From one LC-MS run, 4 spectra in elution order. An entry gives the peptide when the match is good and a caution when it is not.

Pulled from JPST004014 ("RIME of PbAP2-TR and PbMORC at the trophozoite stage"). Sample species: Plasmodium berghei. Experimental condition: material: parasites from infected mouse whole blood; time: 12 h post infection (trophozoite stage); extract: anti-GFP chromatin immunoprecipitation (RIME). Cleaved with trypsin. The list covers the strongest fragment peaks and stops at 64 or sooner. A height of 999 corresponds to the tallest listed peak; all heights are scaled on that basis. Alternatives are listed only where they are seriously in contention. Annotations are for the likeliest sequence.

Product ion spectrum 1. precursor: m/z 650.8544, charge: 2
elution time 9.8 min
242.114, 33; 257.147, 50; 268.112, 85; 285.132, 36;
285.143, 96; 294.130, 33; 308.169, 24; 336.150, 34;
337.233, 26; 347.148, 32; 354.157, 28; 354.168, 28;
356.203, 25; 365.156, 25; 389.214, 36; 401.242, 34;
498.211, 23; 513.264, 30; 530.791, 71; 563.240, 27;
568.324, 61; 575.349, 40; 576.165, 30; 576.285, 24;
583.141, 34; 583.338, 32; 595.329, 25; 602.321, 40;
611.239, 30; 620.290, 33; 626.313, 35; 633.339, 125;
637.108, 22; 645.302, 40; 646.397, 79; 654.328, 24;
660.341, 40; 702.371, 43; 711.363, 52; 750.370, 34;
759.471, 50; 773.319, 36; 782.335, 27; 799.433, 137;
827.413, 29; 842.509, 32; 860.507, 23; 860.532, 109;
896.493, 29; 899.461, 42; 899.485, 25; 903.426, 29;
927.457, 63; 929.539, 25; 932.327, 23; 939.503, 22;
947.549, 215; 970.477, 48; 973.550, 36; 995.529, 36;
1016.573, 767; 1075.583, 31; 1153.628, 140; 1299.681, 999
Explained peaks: no assignments
Candidates, best first: no peptide assigned

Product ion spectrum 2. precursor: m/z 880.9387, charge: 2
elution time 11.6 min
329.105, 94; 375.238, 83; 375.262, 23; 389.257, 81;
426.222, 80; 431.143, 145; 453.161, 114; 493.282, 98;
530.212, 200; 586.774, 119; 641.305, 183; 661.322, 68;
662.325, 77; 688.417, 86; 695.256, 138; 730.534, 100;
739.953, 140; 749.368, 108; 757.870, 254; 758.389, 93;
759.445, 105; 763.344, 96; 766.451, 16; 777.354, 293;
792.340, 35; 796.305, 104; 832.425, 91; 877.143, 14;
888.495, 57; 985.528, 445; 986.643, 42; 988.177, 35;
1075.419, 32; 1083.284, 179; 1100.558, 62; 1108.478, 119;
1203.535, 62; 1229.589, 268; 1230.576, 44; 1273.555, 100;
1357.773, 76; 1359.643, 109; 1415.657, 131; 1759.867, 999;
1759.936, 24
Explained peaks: no assignments
Candidates, best first: no peptide assigned

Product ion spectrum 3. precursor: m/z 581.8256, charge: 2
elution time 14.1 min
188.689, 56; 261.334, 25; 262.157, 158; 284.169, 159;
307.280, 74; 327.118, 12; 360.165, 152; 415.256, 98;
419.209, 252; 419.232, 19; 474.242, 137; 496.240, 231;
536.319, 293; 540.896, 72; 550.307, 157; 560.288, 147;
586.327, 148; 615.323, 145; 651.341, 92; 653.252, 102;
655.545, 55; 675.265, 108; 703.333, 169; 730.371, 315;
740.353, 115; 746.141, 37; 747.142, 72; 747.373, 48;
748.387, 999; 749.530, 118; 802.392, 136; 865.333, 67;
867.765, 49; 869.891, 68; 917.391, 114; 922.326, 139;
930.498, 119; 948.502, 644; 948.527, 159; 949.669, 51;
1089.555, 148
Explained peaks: b4 = 415.256, y5 = 651.341, y6-H2O = 730.371, y6 = 748.387, y8-H2O = 930.498, y8 = 948.502
Candidates, best first:
1. TISIPDFIEK	0.70

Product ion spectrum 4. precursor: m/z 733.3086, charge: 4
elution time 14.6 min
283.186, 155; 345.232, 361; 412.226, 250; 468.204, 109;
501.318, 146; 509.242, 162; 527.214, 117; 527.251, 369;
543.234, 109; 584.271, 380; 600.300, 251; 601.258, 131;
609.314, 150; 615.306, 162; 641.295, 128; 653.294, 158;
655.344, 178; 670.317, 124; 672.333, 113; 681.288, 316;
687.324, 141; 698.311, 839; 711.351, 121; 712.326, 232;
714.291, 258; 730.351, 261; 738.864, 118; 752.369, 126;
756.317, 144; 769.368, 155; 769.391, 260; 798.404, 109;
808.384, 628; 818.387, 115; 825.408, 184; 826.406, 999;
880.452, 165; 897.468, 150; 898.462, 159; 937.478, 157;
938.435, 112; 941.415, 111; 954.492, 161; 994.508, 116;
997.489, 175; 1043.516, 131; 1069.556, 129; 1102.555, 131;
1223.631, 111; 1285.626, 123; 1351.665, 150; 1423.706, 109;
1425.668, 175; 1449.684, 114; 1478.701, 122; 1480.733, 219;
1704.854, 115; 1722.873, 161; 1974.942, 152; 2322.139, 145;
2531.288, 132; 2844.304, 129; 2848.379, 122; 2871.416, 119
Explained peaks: no assignments
Candidates, best first: unassigned